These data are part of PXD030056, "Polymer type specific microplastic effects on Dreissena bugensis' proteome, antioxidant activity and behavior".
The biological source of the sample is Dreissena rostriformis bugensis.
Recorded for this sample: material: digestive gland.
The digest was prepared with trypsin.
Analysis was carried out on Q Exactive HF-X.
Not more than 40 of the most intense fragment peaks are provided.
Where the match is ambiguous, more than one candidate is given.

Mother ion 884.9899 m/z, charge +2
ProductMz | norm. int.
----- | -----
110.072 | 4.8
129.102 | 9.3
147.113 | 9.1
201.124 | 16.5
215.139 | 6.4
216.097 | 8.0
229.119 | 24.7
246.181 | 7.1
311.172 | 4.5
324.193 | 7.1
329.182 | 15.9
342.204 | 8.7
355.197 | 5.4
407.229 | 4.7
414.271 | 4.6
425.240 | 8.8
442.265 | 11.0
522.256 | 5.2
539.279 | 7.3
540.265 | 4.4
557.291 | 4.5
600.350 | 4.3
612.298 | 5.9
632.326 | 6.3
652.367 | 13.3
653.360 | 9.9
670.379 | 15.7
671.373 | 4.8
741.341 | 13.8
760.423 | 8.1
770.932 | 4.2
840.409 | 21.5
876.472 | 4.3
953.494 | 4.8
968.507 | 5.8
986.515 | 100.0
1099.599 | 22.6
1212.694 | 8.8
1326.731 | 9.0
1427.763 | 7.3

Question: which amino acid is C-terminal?
K, lysine.

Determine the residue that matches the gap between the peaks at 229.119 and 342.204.
The residue matching the gap of 113.085 is leucine or isoleucine (L/I), residue mass 113.084.

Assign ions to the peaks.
{"129.102": "y1-H2O", "147.113": "y1", "201.124": "a2", "215.139": "internal LT", "216.097": "internal TN", "229.119": "b2", "246.181": "y2", "311.172": "internal LTN-H2O", "324.193": "b3-H2O", "329.182": "internal LTN", "342.204": "b3", "355.197": "internal PEK", "425.240": "b4-H2O", "442.265": "internal LTNL", "539.279": "b5-H2O", "540.265": "b5-NH3", "557.291": "b5", "612.298": "internal PEKQE", "632.326": "y5", "652.367": "b6-H2O", "653.360": "b6-NH3", "670.379": "b6", "741.341": "internal PEKQEE", "760.423": "y6", "770.932": "y13^2", "876.472": "prec-NH3^2", "968.507": "y8-H2O", "986.515": "y8", "1099.599": "y9", "1212.694": "y10", "1326.731": "y11", "1427.763": "y12"}

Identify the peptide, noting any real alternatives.
EVLTNLIPEKQEEVK (prob. 99%)

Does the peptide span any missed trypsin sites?
The chain stayed uncut after K10, which makes 1.